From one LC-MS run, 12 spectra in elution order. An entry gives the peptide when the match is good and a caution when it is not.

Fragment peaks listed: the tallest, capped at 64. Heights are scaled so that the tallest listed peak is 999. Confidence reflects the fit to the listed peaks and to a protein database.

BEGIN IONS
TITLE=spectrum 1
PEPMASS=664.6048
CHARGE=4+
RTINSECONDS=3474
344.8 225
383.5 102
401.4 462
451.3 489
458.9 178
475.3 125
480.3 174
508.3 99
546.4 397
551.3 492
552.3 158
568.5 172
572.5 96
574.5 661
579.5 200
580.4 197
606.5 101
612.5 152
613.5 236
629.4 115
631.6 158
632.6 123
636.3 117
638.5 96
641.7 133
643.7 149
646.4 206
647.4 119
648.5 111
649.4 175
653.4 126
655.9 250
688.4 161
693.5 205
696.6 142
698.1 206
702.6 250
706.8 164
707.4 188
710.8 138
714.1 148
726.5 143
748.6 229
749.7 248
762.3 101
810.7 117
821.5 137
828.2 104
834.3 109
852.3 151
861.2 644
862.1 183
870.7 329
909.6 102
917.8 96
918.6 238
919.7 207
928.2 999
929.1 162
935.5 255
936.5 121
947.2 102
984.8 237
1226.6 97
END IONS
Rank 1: [TMTpro]-AVAFQNPQTHVIEN[Deamidated]LHAAAYR (very strong, 98%)
Precursor error: +0.4 ppm | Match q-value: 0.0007 | Source protein: Cytochrome b-c1 complex subunit 2, mitochondrial (UQCRC2, P22695) | Neutral mass: 2654.390 Da | Residues the ladder does not order: A1-V2, P7-Q8, I12-E13, A18-R21
Fragment ions:
344.8,y6 2+
401.4,y7 2+
458.9,y8 2+
475.3,b2
480.3,y4
546.4,b3
551.3,y5
552.3,y5 isotope
574.5,y15 3+
612.5,y16 3+
629.4,y11 2+
688.4,y6
693.5,b4
698.1,y12 2+
748.6,y13 2+
749.7,b11 2+
821.5,b5
861.2,y15 2+
870.7,b13 2+
928.2,b14 2+
935.5,b6
936.5,b6 isotope
984.8,b15 2+

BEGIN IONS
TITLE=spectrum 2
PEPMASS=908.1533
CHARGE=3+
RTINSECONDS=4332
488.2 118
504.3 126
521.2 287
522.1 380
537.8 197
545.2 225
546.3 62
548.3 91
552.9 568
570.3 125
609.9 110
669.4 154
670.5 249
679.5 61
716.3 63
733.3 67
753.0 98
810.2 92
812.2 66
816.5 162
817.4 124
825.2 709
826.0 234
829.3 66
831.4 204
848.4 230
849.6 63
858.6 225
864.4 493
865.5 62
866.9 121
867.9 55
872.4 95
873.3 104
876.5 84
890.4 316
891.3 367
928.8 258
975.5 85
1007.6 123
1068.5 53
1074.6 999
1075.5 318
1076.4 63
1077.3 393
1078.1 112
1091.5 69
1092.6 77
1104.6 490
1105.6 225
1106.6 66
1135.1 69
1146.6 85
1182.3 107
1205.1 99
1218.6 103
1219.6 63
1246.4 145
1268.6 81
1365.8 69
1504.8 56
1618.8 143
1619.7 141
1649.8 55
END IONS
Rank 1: [TMTpro]-LNEQEGVPSVFNPPPSRPLQVN (strong, 90%)
Precursor error: -1.1 ppm | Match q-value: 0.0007 | Source protein: FAS-associated factor 2 (FAF2, Q96CS3) | Neutral mass: 2721.438 Da | Specificity: one end was not made by the enzyme | Residues the ladder does not order: L1-G6, P8-S9, P14-R17, P18-L19, V21-N22
Fragment ions:
504.3,a2 or y9 2+
552.9,y10 2+
570.3,y5
609.9,y11 2+
679.5,b10 2+
733.3,y13 2+
753.0,b11 2+
810.2,b12 2+
825.2,y15 2+
858.6,b13 2+
975.5,b6
1007.6,y9
1074.6,b7
1075.5,b7 isotope
1077.3,b17 2+
1104.6,y10
1105.6,y10 isotope
1182.3,b19 2+
1218.6,y11
1219.6,y11 isotope
1246.4,b20 2+
1365.8,y12
1504.8,b11
1618.8,b12
1619.7,b12 isotope

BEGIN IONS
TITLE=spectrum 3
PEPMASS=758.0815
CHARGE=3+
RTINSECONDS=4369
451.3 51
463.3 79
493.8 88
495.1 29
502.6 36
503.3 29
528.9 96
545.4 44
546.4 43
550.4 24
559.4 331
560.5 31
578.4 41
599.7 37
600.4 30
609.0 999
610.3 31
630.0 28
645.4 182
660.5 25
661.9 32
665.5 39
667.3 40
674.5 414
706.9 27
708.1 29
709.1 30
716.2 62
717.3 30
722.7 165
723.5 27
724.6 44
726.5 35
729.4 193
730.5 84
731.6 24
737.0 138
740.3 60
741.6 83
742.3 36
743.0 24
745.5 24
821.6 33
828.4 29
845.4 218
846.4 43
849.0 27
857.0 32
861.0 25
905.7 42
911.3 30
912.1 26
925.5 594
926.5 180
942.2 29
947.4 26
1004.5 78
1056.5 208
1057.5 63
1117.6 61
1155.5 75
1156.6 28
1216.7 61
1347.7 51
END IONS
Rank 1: [TMTpro]-LANNETGIVMPVPEISQR (very strong, 99%)
Precursor error: +0.4 ppm | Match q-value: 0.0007 | Source protein: Selenocysteine lyase (SCLY, Q96I15) | Neutral mass: 2271.223 Da | Specificity: one end was not made by the enzyme | Residues the ladder does not order: L1-G7, P13-E14, I15-R18
Fragment ions:
503.3,y4
528.9,y9 2+
559.4,b8 2+
578.4,y10 2+
609.0,b9 2+
674.5,b10 2+
722.7,b11 2+
729.4,y6
730.5,y6 isotope
925.5,y8
926.5,y8 isotope
1004.5,b7
1056.5,y9
1057.5,y9 isotope
1117.6,b8
1155.5,y10
1156.6,y10 isotope
1216.7,b9
1347.7,b10

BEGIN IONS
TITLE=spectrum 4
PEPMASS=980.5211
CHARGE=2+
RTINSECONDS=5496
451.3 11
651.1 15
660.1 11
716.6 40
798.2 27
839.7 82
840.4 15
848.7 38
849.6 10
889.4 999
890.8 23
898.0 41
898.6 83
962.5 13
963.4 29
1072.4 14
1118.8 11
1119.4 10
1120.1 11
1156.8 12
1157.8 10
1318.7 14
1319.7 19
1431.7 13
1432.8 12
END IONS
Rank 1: [TMTpro]-LNQENTQSVIYTVF (weak, 60%)
Neutral mass: 1959.028 Da
Fragment ions:
1318.7,b9
1431.7,b10
1432.8,b10 isotope

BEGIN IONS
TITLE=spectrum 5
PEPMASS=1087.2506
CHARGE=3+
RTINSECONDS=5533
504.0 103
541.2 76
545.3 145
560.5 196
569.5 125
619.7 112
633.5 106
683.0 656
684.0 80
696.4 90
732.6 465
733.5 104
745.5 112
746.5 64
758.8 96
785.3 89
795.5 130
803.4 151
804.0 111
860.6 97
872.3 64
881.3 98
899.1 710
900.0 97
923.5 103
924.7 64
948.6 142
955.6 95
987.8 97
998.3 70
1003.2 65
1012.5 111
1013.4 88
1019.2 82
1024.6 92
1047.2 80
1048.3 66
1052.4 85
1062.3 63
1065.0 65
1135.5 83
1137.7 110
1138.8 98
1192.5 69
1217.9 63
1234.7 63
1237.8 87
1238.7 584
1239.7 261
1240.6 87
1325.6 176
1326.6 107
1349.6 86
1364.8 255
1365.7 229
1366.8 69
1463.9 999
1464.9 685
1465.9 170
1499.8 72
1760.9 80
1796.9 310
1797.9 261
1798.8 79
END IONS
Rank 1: [TMTpro]-DLYVQTLQVVPAESSSPQ[Deamidated]GPLTVLQER (strong, 95%)
Precursor error: -0.3 ppm | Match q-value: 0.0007 | Source protein: Arrestin-C (ARR3, P36575) | Neutral mass: 3258.730 Da | Residues the ladder does not order: D1-Y3, P11-E13, P17-Q18, P20-L21, T22-V23, L24-R27
Fragment ions:
545.3,y4
569.5,b7 2+
633.5,b8 2+
683.0,b9 2+
696.4,b3
732.6,b10 2+
745.5,y6
746.5,y6 isotope
795.5,b4
872.3,b13-H2O 2+
881.3,b13 2+
899.1,y17 2+
923.5,b5
948.6,y18 2+
955.6,y8
998.3,y19 2+
1012.5,y9
1013.4,y9 isotope
1024.6,b6
1062.3,y20 2+
1137.7,b7
1138.8,b7 isotope
1192.5,b20-H2O 2+
1238.7,y11
1239.7,y11 isotope
1325.6,y12
1326.6,y12 isotope
1364.8,b9
1365.7,b9 isotope
1463.9,b10
1464.9,b10 isotope
1499.8,y14
1760.9,b13
1796.9,y17
1797.9,y17 isotope

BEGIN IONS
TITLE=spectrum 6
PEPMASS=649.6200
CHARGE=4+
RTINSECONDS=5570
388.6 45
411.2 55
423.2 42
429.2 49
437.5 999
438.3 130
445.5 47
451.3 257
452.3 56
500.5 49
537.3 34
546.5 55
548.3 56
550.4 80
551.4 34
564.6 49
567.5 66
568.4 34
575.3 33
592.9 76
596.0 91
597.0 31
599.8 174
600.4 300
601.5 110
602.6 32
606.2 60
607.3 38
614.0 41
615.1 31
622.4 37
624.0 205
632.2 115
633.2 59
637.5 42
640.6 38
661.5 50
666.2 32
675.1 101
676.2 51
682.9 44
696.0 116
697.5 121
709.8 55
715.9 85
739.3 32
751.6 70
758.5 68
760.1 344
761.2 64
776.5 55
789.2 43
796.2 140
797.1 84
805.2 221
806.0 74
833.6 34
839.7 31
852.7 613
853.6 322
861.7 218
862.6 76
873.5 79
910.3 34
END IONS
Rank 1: [TMTpro]-SGLVVEEDLFNTLPPEVK[TMTpro] selected as M+1 (very strong, 99%)
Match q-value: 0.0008 | Source protein: Volume-regulated anion channel subunit LRRC8A (LRRC8A, Q8IWT6) | Neutral mass: 2594.451 Da (M+1 peak) | Residues the ladder does not order: S1-L9, N11-T12, P15-E16
Fragment ions:
437.5,y5 2+
451.3,y1
452.3,y1 isotope
550.4,y2
551.4,y2 isotope
624.0,b9 2+
675.1,y9 2+
697.5,b10 2+
776.5,y4
796.2,b12-H2O 2+
805.2,b12 2+
852.7,b13-H2O 2+
861.7,b13 2+
873.5,y5

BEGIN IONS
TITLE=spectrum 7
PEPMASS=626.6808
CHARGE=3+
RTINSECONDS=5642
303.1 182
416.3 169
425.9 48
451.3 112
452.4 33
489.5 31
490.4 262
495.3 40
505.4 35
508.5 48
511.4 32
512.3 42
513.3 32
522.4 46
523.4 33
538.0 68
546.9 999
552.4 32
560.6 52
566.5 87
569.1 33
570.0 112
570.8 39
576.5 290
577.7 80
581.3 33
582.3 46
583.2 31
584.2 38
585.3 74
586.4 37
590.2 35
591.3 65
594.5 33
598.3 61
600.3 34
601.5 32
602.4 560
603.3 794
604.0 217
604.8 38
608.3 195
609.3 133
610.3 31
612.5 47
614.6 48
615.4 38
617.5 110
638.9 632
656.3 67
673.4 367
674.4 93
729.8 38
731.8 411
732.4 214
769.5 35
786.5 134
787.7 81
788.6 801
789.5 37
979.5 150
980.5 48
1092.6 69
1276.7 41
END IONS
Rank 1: [TMTpro]-SLSEEELLAWLQR (very strong, 99%)
Precursor error: -0.7 ppm | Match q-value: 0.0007 | Source protein: Retinol-binding protein 3 (RBP3, P10745) | Neutral mass: 1877.021 Da | Specificity: one end was not made by the enzyme | Residues the ladder does not order: S1-L2, S3-E6, Q12-R13
Fragment ions:
303.1,y2
416.3,y3
490.4,b6 2+
505.4,b2
546.9,b7 2+
585.3,y4-NH3
586.4,y4-NH3 isotope
602.4,y4
603.3,b8 2+
638.9,b9 2+
656.3,y5-NH3
673.4,y5
674.4,y5 isotope
731.8,b10 2+
769.5,y6-NH3
786.5,y6
787.7,y6 isotope
788.6,b11 2+
979.5,b6
980.5,b6 isotope
1092.6,b7
1276.7,b9

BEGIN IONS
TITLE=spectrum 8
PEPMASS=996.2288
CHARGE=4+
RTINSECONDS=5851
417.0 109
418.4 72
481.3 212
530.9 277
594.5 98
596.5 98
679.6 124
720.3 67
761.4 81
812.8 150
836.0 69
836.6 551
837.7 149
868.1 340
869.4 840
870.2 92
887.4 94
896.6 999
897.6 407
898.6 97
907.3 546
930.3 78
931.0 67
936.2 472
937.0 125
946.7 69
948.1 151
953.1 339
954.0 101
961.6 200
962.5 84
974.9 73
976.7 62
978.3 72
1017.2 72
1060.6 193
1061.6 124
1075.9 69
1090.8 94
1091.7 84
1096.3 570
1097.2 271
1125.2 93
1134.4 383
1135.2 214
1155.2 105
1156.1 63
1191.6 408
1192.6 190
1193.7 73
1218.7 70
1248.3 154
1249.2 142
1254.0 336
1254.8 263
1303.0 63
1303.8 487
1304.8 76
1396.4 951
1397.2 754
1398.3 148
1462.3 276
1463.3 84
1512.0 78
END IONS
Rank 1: [TMTpro]-IAGTNAEVMPAQWEFQIGPC[Trioxidation]EGISM[Oxidation]GDHLWVAR (moderate, 70%)
Neutral mass: 3980.886 Da
Fragment ions:
418.4,b1
481.3,b7 2+
594.5,y10 2+
596.5,b9 2+
679.6,y12 2+
761.4,b5
868.1,y15 2+
887.4,y16-H2O 2+
896.6,y16 2+ or y7
953.1,y17 2+
961.6,b7
962.5,b7 isotope
974.9,y25 3+
1017.2,y18 2+
1060.6,b8
1061.6,b8 isotope
1090.8,y19 2+
1096.3,b17 2+
1155.2,y20 2+
1191.6,b9
1192.6,b9 isotope
1248.3,y21 2+
1303.0,y22-H2O 2+
1396.4,y24 2+

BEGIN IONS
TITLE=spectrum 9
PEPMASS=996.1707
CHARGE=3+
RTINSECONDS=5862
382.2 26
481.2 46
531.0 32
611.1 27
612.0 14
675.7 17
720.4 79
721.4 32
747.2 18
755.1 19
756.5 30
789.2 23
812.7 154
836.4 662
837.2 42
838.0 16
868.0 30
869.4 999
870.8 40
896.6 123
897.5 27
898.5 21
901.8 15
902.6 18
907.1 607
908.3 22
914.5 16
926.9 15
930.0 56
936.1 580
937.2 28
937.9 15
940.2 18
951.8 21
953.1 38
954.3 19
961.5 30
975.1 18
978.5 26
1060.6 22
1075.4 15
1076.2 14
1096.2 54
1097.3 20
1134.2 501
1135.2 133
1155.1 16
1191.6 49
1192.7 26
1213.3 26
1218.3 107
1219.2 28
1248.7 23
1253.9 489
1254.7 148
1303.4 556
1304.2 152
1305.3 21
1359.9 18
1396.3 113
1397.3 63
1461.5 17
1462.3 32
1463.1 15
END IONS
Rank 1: [TMTpro]-DSAC[Carbamidomethyl]C[Carbamidomethyl]PLLEQPNIVHDLPAAVLSY (strong, 90%)
Precursor error: +0.1 ppm | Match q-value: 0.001 | Source protein: Proteasome assembly chaperone 1 (PSMG1, O95456) | Neutral mass: 2985.490 Da | Specificity: one end was not made by the enzyme | Residues the ladder does not order: D1-V14, H15-L17, P18-A19, L22-Y24
Fragment ions:
382.2,y3
481.2,y4
836.4,b12-H2O 2+
951.8,b14 2+
1134.2,b17 2+
1218.3,b19 2+
1253.9,b20 2+
1303.4,b21 2+

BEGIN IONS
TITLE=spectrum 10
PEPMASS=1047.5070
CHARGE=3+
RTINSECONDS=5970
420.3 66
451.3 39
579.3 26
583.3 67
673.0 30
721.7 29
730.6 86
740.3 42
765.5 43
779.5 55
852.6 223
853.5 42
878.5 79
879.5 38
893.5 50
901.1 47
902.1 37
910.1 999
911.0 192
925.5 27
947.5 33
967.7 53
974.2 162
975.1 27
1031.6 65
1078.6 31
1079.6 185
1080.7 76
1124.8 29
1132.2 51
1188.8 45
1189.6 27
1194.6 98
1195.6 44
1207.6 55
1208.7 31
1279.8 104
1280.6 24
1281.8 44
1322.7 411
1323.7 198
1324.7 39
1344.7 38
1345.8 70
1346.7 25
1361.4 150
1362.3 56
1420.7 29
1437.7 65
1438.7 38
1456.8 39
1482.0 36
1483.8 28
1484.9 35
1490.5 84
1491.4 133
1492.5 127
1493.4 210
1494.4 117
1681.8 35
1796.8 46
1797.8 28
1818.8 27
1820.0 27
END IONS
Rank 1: [TMTpro]-DYPVVSIEDPFDQDDWGAWQK[TMTpro] with a sodium ion in place of a proton (+21.982 Da) (unlocalised) (strong, 90%)
Source protein: Alpha-enolase (ENO1, P06733) | Neutral mass: 3139.499 Da
Fragment ions:
420.3,b1
451.3,y1
579.3,y2
583.3,b2
765.5,y3
779.5,b4
852.6,b12 2+ or y11-H2O 2+
878.5,b5
879.5,b5 isotope
893.5,y5
910.1,y12 2+
947.5,b6-H2O
967.7,y13 2+
974.2,b14 2+
1031.6,b15 2+
1078.6,b7
1079.6,y6
1080.7,y6 isotope
1132.2,y16 2+
1194.6,y7
1195.6,y7 isotope
1207.6,b8
1208.7,b8 isotope
1279.8,y19 2+
1281.8,b19 2+
1322.7,b9
1323.7,b9 isotope
1345.8,b20 2+
1361.4,y20 2+
1420.7,y9-NH3
1437.7,y9
1438.7,y9 isotope
1818.8,y12
1820.0,y12 isotope

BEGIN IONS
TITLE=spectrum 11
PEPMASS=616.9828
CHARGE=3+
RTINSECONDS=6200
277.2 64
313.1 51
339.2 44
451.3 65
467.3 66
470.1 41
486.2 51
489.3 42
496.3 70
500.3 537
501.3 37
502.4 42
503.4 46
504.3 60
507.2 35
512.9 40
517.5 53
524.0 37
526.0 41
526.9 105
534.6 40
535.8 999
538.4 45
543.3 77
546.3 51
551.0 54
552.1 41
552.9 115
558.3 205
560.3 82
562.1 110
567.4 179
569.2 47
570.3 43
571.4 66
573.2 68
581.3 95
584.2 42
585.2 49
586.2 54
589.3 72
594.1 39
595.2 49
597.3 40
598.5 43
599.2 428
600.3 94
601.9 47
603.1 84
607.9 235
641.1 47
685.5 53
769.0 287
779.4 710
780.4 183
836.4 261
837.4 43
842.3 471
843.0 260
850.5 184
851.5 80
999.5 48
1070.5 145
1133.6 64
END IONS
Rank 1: [TMTpro]-TLDSDYAPLQQFF (strong, 90%)
Precursor error: -0.0 ppm | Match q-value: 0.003 | Source protein: Protein RUFY3 (RUFY3, Q7L099) | Neutral mass: 1847.927 Da | Specificity: one end was not made by the enzyme | Residues the ladder does not order: T1-D5, P8-L9
Fragment ions:
313.1,y2
500.3,b6 2+
526.9,b7-H2O 2+
535.8,b7 2+
569.2,y4
769.0,b11 2+
779.4,y6
780.4,y6 isotope
836.4,b5
837.4,b5 isotope
842.3,b12 2+
850.5,y7
851.5,y7 isotope
999.5,b6
1070.5,b7

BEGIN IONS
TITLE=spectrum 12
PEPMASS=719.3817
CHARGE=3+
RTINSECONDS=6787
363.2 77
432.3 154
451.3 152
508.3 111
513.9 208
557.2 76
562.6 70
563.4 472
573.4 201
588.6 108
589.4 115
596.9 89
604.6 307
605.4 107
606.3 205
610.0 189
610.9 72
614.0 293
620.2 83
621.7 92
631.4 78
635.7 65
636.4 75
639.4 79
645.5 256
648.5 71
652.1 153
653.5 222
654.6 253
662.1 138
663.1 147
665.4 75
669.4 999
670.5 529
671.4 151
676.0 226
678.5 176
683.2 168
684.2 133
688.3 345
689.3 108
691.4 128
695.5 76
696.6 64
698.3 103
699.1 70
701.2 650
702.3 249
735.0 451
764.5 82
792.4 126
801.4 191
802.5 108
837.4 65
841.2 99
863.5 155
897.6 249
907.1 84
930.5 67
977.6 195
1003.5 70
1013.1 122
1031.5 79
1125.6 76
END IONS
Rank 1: [TMTpro]-AMGSIVYVTEIDPIC[Carbamidomethyl]AL (strong, 90%)
Precursor error: +0.1 ppm | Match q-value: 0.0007 | Source protein: Adenosylhomocysteinase 3 (AHCYL2, Q96HN2) | Neutral mass: 2155.123 Da | Specificity: one end was not made by the enzyme | Residues the ladder does not order: A1-I5, Y7-V8
Fragment ions:
363.2,y3
563.4,b8 2+
573.4,y5
614.0,b9 2+
669.4,b10-H2O 2+
678.5,b10 2+
688.3,y6
689.3,y6 isotope
735.0,b11 2+
764.5,b5
792.4,b12 2+
801.4,y7
802.5,y7 isotope
841.2,b13 2+
863.5,b6
897.6,b14 2+
930.5,y8
977.6,b15 2+
1013.1,b16 2+
1031.5,y9
1125.6,b8

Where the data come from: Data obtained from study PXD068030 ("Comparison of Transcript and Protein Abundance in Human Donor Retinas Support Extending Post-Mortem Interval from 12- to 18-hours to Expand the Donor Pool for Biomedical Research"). Derived from Homo sapiens. Conditions of this sample: material: retina (macular punch inferior to fovea); mixed in multiplex: post-mortem interval 12 h and 18 h, 7 donors; fraction: high pH fraction 26% acetonitrile. The protease here was trypsin. Fragmentation was carried out by CID, with Orbitrap Eclipse as the instrument. MS2 resolution: low (0.5 m/z tolerance).